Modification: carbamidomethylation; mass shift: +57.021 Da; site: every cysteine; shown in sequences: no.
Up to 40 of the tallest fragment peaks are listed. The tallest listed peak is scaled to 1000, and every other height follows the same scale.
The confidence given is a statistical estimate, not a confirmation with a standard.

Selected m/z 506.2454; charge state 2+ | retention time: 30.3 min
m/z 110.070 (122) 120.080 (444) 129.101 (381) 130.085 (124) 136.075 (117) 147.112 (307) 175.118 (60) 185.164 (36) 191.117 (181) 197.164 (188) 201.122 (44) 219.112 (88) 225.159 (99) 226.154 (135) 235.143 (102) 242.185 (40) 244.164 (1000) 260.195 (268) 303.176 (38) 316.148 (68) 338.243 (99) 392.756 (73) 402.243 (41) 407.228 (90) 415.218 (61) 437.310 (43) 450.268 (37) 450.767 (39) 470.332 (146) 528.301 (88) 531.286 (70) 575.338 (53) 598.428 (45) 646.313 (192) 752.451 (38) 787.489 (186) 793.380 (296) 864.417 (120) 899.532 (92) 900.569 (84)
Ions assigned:
- 175.118: y1 +R
- 303.176: y2 +Q
- 402.243: y3 +V
- 531.286: y4 +E
- 646.313: y5 +D
- 793.380: y6 +F
- 864.417: y7 +A
- 219.112: b2 +FA
- 191.117: a2
- 120.080: immonium F
Suggested sequence: FAFDEVQR
Probability: 0.99
PTMs: none
Calculated monoisotopic mass: 1010.4821 Da
Intensity explained: 27%
Bonds covered: 7 of 7
Precursor neutral mass: 1010.476 Da

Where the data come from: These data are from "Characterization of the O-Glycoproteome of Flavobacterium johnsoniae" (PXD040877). This one is from Flavobacterium johnsoniae UW101. The sample: strain: UW101; material: soluble fraction; extract: SDS-PAGE gel bands, trypsin digest. The protease here was trypsin. The instrument in this experiment was Orbitrap Fusion Lumos.